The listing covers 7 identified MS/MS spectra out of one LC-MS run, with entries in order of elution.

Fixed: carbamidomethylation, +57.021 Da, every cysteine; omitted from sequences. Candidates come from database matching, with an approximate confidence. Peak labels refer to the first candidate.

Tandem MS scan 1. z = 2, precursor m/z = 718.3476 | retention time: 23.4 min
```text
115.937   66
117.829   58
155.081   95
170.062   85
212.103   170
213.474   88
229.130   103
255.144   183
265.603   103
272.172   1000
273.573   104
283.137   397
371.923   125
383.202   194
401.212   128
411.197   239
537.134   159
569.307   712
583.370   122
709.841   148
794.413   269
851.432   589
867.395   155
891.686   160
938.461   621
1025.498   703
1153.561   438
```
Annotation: 272.172: y2, 569.307: y5, 1025.498: y11, 938.461: y10, 851.432: y9, 1153.561: y13, 283.137: b4, 794.413: y8, 411.197: b6, 383.202: y3-H2O, 255.144: y2-NH3, 212.103: b3, 867.395: b12, 709.841: parent-NH3²⁺, 401.212: y3, 155.081: b2
Putative peptide: PGGAGASSGPGAPAEPR, 0.99
Chemical formula: C59H94N20O22; Matched intensity: 84%; Backbone bonds with an ion: 10 of 16

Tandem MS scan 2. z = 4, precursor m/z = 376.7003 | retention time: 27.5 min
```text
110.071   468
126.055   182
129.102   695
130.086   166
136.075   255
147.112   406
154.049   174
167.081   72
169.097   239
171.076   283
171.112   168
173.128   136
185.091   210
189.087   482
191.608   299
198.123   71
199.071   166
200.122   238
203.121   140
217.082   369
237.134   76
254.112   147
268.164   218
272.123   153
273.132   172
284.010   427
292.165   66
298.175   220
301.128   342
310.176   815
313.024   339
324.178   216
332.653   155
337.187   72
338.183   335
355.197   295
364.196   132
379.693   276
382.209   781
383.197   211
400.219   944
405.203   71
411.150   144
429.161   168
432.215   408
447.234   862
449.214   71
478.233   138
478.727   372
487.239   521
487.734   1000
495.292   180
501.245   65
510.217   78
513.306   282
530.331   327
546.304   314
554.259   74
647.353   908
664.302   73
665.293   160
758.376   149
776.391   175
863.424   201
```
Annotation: 487.734: y8-NH3²⁺, 400.219: b4, 647.353: y5, 447.234: y3, 310.176: y2, 382.209: b4-H2O, 129.102: y1-H2O, 487.239: y8-H2O²⁺, 189.087: int. SE-CO, 110.071: immonium H, 432.215: y7²⁺, 147.112: y1, 217.082: int. SE, 301.128: int. HY, 338.183: int. TVH, 546.304: y4, 191.608: b4-H2O²⁺, 513.306: b5, 379.693: y6-H2O²⁺, 136.075: immonium Y, 298.175: int. PSL, 324.178: y5²⁺, 185.091: int. SP, 863.424: y7, 495.292: b5-H2O, 776.391: y6, 273.132: int. HY-CO, 130.086: y1-NH3, 199.071: int. SE-H2O, 272.123: int. SPS, 758.376: y6-H2O, 254.112: int. SPS-H2O, 237.134: int. VH, 167.081: int. SP-H2O, 198.123: b2-H2O, 292.165: y2-H2O, 501.245: int. TVHY
Putative peptide: KSPSLQSETVHYK, 0.99
Chemical formula: C66H106N18O22; Matched intensity: 72%; Backbone bonds with an ion: 9 of 12

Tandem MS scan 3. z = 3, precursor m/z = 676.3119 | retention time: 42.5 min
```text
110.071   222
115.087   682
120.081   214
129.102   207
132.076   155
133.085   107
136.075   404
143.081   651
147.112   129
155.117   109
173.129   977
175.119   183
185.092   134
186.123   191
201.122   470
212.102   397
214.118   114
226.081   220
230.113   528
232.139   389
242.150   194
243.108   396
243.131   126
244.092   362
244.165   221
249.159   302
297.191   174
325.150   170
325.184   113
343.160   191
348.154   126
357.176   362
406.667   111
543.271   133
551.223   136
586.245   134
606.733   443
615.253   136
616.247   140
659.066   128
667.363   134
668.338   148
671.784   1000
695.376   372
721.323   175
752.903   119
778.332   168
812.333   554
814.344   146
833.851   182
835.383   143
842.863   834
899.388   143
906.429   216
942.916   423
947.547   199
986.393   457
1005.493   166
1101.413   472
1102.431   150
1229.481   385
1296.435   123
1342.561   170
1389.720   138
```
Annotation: 671.784: y12²⁺, 173.129: int. SI-CO, 842.863: y15²⁺, 115.087: a2, 143.081: b2, 812.333: y7, 230.113: b3, 1101.413: y10, 201.122: int. SI, 986.393: y9, 606.733: y11-NH3²⁺, 942.916: y17²⁺, 212.102: b3-H2O, 232.139: y2, 1229.481: y11, 357.176: int. IEN, 244.092: int. EN, 110.071: immonium H, 226.081: int. EN-H2O, 242.150: int. LQ, 343.160: int. ENV, 186.123: int. NV-CO, 833.851: y15-H2O²⁺, 721.323: y13²⁺, 325.150: int. ENV-H2O, 1342.561: y12, 778.332: y14²⁺, 899.388: y8, 551.223: y10²⁺, 615.253: y11²⁺, 185.092: int. SP, 586.245: y5, 243.131: int. IE, 214.118: int. NV, 325.184: b4-H2O, 406.667: y7²⁺
Putative peptide: AASIENVLQDSSPEHCGRG, 0.99
Chemical formula: C81H131N27O32S; Matched intensity: 71%; Backbone bonds with an ion: 13 of 18

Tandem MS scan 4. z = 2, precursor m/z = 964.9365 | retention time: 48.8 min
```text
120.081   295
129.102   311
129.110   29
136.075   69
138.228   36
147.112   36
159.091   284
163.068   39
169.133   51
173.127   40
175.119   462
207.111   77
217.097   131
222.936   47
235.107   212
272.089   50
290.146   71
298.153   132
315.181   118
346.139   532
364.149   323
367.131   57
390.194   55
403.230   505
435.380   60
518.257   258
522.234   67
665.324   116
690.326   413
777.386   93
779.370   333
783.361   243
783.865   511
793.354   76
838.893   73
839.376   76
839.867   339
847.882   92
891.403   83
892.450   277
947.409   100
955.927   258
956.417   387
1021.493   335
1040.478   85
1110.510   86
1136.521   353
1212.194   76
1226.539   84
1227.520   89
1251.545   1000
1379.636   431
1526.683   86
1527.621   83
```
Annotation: 1251.545: y10, 346.139: b3-H2O, 403.230: y3, 175.119: y1, 1379.636: y11, 690.326: y11²⁺, 956.417: parent-NH3²⁺, 1136.521: y9, 1021.493: y8, 779.370: y6, 364.149: b3, 120.081: immonium F, 159.091: immonium W, 892.450: y7, 518.257: y4, 955.927: parent-H2O²⁺, 783.361: y12²⁺, 235.107: b2, 217.097: b2-H2O, 315.181: int. WK, 665.324: y5, 847.882: y13²⁺, 891.403: y14²⁺, 207.111: a2, 839.376: y13-NH3²⁺, 793.354: b6, 290.146: y2
Putative peptide: FSEWKDDELNFDLDR, 0.99
Chemical formula: C86H121N21O30; Matched intensity: 74%; Backbone bonds with an ion: 14 of 14

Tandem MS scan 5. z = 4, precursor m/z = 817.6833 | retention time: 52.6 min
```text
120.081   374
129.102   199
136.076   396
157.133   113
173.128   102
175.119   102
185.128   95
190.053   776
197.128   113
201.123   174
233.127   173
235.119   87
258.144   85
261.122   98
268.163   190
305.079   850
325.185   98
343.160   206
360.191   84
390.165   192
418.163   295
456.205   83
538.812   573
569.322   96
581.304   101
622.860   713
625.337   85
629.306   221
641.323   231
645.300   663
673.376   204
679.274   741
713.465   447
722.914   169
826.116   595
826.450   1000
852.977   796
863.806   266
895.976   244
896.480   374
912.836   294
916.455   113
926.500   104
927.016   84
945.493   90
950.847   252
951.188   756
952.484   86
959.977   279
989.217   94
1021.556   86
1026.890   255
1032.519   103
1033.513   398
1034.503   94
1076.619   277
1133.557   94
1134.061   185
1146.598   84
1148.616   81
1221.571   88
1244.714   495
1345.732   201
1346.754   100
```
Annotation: 826.450: y22³⁺+i, 305.079: b2, 852.977: y15²⁺, 190.053: b1, 951.188: y25³⁺+i, 679.274: b5, 622.860: y11²⁺, 826.116: y22³⁺, 538.812: y9²⁺, 1244.714: y11, 713.465: y6, 136.076: immonium Y, 120.081: immonium F, 418.163: b3, 912.836: y24³⁺, 1076.619: y9, 863.806: y23³⁺, 1026.890: y27³⁺, 950.847: y25³⁺, 629.306: int. PAPHEP, 343.160: int. DLN, 673.376: y12²⁺, 390.165: a3, 201.123: int. VT, 233.127: int. PY-CO, 722.914: y13²⁺, 197.128: int. PV, 926.500: y16²⁺, 173.128: int. VT-CO, 175.119: y1, 325.185: int. PVQ, 261.122: int. PY, 235.119: int. PH, 258.144: int. LGS, 360.191: int. PYV
Putative peptide: [+42.0106]-M[+15.9949]DLNFLGSRPVQFPYVTPAPHEPVKTLR, 0.99
Chemical formula: C150H231N39O41S; Matched intensity: 72%; Backbone bonds with an ion: 14 of 27

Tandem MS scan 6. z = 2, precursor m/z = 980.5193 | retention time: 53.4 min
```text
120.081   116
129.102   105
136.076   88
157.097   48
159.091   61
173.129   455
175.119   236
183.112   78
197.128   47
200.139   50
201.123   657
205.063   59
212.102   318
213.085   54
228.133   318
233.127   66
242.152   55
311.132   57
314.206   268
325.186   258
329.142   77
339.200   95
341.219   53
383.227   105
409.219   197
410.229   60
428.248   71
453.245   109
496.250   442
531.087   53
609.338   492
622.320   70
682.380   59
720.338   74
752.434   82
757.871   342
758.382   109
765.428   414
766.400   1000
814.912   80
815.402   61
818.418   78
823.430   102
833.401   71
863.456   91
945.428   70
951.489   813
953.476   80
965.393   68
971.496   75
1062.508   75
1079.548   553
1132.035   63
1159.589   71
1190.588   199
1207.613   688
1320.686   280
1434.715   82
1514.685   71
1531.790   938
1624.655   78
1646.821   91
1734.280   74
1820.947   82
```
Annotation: 766.400: y14²⁺, 1531.790: y14, 951.489: y9, 1207.613: y11, 201.123: b2, 1079.548: y10, 609.338: y5, 173.129: a2, 496.250: y4, 765.428: y7, 757.871: y14-NH3²⁺, 212.102: int. NP, 228.133: int. LN, 1320.686: y12, 314.206: b3, 325.186: int. LNP, 175.119: y1, 1190.588: y11-NH3, 409.219: y3, 120.081: immonium F, 453.245: int. PNLQ, 129.102: int. GV-CO, 823.430: y15²⁺, 863.456: b8-NH3, 752.434: b7, 1434.715: y13, 814.912: y15-NH3²⁺, 183.112: b2-H2O, 1062.508: y10-NH3, 971.496: parent-NH3²⁺, 428.248: b4, 622.320: b6-NH3, 242.152: int. LQ, 341.219: int. LLN, 200.139: int. LN-CO, 157.097: int. GV
Putative peptide: SLLNPNLQQGEGVLSSFR via the M+1 peak, 0.90
Chemical formula: C85H139N25O28; Matched intensity: 83%; Backbone bonds with an ion: 13 of 17

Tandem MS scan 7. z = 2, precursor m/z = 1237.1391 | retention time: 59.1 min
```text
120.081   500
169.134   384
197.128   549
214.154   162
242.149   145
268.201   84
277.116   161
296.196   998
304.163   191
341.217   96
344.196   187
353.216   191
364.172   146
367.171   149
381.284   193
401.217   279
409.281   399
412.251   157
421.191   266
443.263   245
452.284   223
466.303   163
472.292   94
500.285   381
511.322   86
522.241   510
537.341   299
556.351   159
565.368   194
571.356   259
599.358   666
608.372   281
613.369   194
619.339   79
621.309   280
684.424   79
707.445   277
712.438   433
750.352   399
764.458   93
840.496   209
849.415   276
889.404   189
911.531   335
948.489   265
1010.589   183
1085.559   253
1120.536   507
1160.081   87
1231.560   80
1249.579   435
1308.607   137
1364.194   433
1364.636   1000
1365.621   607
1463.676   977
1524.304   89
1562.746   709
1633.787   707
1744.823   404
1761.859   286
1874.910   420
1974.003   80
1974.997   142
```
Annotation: 296.196: int. PVV, 1463.676: y14, 1562.746: y15, 1633.787: y16, 599.358: b6, 197.128: int. PV, 522.241: y5, 1120.536: y11, 120.081: immonium F, 1249.579: y12, 712.438: b7, 1874.910: y18, 1744.823: y17-NH3, 750.352: y7, 409.281: int. PVVI, 169.134: int. PV-CO, 500.285: b5, 911.531: b9, 537.341: int. PVVIQ, 608.372: int. PVVIQA, 621.309: y6, 401.217: b4, 849.415: y8, 421.191: y4, 948.489: y9, 571.356: a6, 1085.559: y21²⁺, 443.263: int. VFPV, 840.496: b8, 304.163: b3, 344.196: int. VFP, 214.154: int. IQ-CO, 412.251: int. VIQA, 367.171: int. TGHA, 364.172: y3, 242.149: int. IQ, 1974.997: y19+i, 341.217: int. VIQ, 472.292: a5, 1231.560: y12-H2O, 1974.003: y19
Putative peptide: GVFPVVIQAVVDEGDVVEVTGHAH, 0.99
Chemical formula: C111H173N29O35; Matched intensity: 73%; Backbone bonds with an ion: 17 of 23

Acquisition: The sample originates from Homo sapiens. Fragmentation mode: HCD.